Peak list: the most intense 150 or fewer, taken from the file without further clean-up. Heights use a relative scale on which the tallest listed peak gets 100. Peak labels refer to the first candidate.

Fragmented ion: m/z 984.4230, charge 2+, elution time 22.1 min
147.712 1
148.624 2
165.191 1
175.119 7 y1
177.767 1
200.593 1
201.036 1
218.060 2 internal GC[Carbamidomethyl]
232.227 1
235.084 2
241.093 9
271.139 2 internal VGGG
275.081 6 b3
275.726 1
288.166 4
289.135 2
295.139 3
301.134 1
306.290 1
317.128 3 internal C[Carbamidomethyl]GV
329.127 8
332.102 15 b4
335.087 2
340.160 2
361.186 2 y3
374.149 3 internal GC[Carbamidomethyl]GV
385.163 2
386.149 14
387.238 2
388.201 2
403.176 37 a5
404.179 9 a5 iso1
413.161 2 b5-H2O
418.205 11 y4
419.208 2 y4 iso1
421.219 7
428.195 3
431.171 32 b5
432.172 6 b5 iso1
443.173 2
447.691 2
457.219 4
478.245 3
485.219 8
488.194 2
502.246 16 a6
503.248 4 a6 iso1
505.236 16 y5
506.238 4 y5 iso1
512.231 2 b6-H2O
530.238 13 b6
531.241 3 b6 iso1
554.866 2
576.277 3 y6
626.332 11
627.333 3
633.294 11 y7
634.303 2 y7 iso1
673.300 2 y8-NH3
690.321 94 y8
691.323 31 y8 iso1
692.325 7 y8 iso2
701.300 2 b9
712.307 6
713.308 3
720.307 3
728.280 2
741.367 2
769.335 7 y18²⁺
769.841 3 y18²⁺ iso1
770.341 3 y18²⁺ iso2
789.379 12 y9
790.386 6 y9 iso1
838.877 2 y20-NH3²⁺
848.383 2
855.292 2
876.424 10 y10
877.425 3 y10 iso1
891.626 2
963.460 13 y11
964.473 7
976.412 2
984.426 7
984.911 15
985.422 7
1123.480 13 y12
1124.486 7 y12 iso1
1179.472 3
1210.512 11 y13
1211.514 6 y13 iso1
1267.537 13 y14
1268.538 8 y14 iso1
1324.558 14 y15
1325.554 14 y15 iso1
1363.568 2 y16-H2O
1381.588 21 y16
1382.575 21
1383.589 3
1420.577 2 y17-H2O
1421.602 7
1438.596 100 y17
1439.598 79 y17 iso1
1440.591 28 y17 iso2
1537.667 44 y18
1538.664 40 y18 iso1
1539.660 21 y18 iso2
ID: GGC[Carbamidomethyl]GVVGGGGSC[Carbamidomethyl]SSVGGASGGER
Estimated probability: 99%
Other contenders: -
Elemental formula: C73H122N28O32S2
Calculated monoisotopic mass: 1966.8221 Da
Share of listed intensity explained: 80%
Protein: Zinc finger protein 609 (ZNF609, O15014)
Residues: 1327-1349

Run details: The sample originates from Homo sapiens. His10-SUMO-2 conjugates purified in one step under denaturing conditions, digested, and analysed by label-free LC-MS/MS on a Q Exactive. The digesting enzyme was trypsin. Fragmentation type: HCD.